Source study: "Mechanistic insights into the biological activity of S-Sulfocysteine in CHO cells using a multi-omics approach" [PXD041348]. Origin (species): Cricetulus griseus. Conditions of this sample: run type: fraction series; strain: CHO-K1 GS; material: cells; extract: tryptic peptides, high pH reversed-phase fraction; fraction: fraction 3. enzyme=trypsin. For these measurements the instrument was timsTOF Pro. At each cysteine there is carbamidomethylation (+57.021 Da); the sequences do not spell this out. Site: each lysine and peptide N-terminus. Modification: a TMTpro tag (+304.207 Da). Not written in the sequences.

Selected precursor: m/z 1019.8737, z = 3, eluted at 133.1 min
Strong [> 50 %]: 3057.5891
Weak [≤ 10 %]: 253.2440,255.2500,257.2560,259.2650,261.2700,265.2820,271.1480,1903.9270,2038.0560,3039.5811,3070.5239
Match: ENFLAGRPPEMGQGDADVAAYLK 60%; another sequence or form 40%
Measured neutral mass: 3056.599 Da
Ion assignments:
1903.9270	b15
3057.5891	p